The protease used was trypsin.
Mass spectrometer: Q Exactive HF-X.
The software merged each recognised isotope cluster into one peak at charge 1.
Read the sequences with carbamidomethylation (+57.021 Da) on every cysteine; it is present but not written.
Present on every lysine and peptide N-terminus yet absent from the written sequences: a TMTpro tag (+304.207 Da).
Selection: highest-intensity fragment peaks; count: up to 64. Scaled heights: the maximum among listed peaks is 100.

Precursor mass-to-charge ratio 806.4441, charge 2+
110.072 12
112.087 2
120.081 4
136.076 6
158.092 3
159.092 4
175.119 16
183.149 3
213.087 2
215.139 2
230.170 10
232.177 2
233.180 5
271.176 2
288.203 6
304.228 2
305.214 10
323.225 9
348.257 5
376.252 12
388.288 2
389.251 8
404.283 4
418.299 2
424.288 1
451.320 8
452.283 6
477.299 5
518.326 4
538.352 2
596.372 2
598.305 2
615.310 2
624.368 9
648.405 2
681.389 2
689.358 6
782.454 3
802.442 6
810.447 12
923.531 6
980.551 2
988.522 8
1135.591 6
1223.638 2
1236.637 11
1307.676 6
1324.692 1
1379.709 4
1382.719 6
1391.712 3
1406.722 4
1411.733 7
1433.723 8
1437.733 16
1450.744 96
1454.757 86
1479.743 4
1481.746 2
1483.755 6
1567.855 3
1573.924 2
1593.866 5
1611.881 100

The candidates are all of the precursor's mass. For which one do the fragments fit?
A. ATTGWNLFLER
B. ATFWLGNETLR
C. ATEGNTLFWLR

Pick B, ATFWLGNETLR.

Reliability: 0.99
Marked peaks:
112.087: immonium R-NH3
120.081: immonium F
158.092: y1-NH3
159.092: immonium W
175.119: y1
271.176: y2-NH3
288.203: y2
305.214: whole tag
348.257: a1
376.252: b1
389.251: y3
477.299: b2
596.372: a3
615.310: y5-NH3
624.368: b3
689.358: y6
782.454: a4
802.442: y7
810.447: b4
923.531: b5
980.551: b6
988.522: y8
1135.591: y9
1223.638: b8
1236.637: y10
1324.692: b9
1611.881: precursor